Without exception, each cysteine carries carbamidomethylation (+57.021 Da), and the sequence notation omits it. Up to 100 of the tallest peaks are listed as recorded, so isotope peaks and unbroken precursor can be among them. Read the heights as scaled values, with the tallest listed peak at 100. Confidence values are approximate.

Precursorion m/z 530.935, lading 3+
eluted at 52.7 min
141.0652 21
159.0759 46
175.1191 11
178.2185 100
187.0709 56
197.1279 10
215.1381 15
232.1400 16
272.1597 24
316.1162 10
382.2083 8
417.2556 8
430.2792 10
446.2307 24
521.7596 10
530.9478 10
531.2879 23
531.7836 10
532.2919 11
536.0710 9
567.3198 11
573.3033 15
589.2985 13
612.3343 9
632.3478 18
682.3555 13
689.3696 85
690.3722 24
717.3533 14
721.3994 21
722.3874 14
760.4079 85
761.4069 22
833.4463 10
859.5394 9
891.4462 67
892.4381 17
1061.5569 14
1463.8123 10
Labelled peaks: y(1) at 175.1191 | y(2) at 417.2556 | y(4) at 632.3478 | y(5) at 689.3696 | y(6) at 760.4079 | y(7) at 891.4462 | y(7)^2+ at 446.2307 | y(9) at 1061.5569 | b(2) at 187.0709 | b(3) at 316.1162 | a(2) at 159.0759 | internal LT-18 at 197.1279 | internal LT at 215.1381 | internal LTG at 272.1597 | y(5) M+1 at 690.3722 | y(6) M+1 at 761.4069
Top candidate: GEELTGLMAGSQK(gg)R 0.99
Mods: a diglycine remnant of ubiquitin on K13 | Calculated monoisotopic mass: 1589.7832 Da | Intensity explained: 57% | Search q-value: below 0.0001 | Species: Homo sapiens | Observed mass: 1589.783 Da

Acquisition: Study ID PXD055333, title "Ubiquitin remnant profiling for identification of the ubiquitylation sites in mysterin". Sample origin: Homo sapiens. Sample conditions: strain: HEK293T; material: cells; genotype: mysterin RZ finger mutant (H4509A) overexpression; extract: K-ε-GG ubiquitin remnant peptide enrichment. For digestion, trypsin was used. The instrument was Orbitrap Fusion Lumos, and the fragmentation method was HCD.